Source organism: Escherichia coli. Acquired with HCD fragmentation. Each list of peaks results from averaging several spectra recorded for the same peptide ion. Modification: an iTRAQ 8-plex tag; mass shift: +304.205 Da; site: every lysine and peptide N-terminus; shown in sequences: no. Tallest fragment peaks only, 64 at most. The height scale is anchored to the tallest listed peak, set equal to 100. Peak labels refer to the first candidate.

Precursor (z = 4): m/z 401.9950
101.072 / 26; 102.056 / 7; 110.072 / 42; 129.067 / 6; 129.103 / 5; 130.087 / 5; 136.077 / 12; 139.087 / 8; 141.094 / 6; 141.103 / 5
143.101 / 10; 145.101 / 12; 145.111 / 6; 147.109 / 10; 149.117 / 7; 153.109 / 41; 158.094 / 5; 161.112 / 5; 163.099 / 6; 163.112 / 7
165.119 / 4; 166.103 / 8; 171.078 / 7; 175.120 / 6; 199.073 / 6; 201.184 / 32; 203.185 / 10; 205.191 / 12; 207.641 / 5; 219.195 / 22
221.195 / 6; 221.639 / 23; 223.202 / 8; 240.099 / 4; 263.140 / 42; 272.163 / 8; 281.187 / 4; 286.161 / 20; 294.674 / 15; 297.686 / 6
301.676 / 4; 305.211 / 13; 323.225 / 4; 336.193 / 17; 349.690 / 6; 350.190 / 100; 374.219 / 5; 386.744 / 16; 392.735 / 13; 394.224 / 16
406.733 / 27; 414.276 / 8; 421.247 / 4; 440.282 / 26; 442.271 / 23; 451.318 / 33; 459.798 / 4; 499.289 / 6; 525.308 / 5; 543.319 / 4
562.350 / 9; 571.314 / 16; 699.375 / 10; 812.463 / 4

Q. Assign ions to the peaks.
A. 451.32 -> y1; 442.27 -> b1; 221.64 -> b1(2+); 571.31 -> b2; 286.16 -> b2(2+); 699.38 -> b3; 350.19 -> b3(2+); 812.46 -> b4; 406.73 -> b4(2+); 562.35 -> y2-NH3; 414.28 -> a1; 543.32 -> a2; 101.07 -> Imm-Q; 102.06 -> Imm-E; 110.07 -> Imm-H; 305.21 -> cleaved tag

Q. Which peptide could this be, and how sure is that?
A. HEQLITQK
Estimated probability: 98%

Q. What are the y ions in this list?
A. y1.

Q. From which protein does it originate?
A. Bacterial non-heme ferritin (ftnA, P0A998), residues 93 to 100.

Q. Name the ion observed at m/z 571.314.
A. Peak m/z 571.314 -> b2: the first 2 residues (HE), charge 1+.

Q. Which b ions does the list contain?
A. b1, b2, b3 and b4.